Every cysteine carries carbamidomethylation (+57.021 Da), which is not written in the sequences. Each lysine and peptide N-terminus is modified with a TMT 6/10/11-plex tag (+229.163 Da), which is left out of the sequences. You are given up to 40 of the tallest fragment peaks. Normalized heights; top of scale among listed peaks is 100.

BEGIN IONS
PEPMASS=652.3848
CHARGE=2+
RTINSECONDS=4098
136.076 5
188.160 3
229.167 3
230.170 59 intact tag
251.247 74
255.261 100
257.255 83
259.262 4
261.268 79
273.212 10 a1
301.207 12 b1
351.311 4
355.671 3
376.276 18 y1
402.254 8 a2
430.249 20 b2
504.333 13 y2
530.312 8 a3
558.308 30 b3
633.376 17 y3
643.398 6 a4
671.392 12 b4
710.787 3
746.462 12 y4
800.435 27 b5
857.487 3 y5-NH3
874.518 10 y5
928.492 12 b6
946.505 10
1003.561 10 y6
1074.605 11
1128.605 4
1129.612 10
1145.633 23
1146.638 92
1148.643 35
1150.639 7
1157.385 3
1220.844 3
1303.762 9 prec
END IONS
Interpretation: AEQLEQK
Probability correct: 0.99
Modifications: only the fixed ones
Chemical formula: C51[13C]8H100N12[15N]2O18
Theoretical neutral mass: 1302.7549 Da
Mass error: +0.1 ppm
Intensity explained: 35%

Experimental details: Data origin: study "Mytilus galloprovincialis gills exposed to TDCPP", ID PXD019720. The specimen is from Mytilus galloprovincialis. Sample conditions: run type: fraction series; material: gills; mixed conditions: control, solvent control (acetone) and TDCPP 10 µg/L at 7 and 28 days; extract: high pH reversed-phase peptide fraction; fraction: fraction 3. The protein sample was treated with trypsin for digestion. Data were collected on LTQ Orbitrap Elite.